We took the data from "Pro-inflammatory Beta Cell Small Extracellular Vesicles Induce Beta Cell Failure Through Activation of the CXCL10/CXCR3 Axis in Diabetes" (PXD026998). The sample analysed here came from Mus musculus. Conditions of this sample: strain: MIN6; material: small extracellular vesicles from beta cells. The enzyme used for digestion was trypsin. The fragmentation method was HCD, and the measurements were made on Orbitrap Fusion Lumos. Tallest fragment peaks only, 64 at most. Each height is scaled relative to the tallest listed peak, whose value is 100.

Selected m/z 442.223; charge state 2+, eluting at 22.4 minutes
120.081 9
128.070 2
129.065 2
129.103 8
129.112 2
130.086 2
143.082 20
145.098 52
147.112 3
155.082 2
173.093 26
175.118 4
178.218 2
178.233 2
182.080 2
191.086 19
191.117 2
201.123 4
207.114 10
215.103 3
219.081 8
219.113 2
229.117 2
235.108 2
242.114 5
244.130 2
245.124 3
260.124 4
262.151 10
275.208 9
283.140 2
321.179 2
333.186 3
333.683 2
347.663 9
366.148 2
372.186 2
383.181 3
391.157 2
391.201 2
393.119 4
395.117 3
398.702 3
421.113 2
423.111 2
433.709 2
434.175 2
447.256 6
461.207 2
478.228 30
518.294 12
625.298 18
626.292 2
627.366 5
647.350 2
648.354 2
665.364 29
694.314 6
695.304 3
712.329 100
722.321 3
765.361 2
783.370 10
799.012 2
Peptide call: SMFAGDKK (very high)
Elemental formula: C38H62N10O12S | Explained intensity: 24% | Bonds covered: 6 of 7 | From protein: ERO1-like protein beta (Ero1b, Q8R2E9) | Protein positions: 361-368 | Organism: Mus musculus
Matched peaks: y6 = 665.36 | a2 = 191.09 | y5 = 518.29 | immonium F = 120.08 | y2 = 275.21 | b2 = 219.08 | y1-H2O = 129.10 | y4 = 447.26 | y6++ = 333.19 | y1 = 147.11 | y7++ = 398.70 | b3 = 366.15 | y6-H2O = 647.35 | y1-NH3 = 130.09 | int(AGDK) = 372.19 | parent-NH3++ = 433.71
Probably mixed in: TASFSESR [z=2] - b2 = 173.09 | y1 = 175.12 | b3 = 260.12 | y2 = 262.15 | y4 = 478.23 | y5 = 625.30 | y6 = 712.33